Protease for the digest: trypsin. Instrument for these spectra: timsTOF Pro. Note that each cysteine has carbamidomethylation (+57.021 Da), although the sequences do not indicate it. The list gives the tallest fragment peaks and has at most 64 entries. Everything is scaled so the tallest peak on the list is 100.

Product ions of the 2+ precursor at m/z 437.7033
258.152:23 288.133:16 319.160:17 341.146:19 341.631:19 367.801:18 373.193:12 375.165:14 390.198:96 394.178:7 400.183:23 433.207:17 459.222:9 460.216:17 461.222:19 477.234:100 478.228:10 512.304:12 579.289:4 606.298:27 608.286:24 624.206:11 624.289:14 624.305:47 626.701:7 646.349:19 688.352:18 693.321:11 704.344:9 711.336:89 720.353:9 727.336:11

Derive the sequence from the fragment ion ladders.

The precursor appears at m/z 437.7033 with charge 2+; its neutral mass is 873.392 Da.

For the y series, read from the C-terminus and start from water plus a proton (19.018):
y? 319.160: +300.142 = a gap (could be H + Y, or N + W, in either order)
y? 390.198: +71.038 = A
y? 477.234: +87.036 = S
y? 624.305: +147.071 = F
y? 711.336: +87.031 = S
Remaining mass between the last y ion and MH+: 163.06 = Y

These steps get as far as YSFSA[300.142], leaving the gaps open.

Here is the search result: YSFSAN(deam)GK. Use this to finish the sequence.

- N(deam)GK: calculated 300.143, observed 300.142
Total: 873.387 Da calculated, 873.392 Da from the precursor.

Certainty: probable, 90%
Identified fragments:
m/z 319.160: y3
m/z 390.198: y4
m/z 459.222: y5-H2O
m/z 477.234: y5
m/z 606.298: y6-H2O
m/z 624.305: y6
m/z 693.321: y7-H2O
m/z 711.336: y7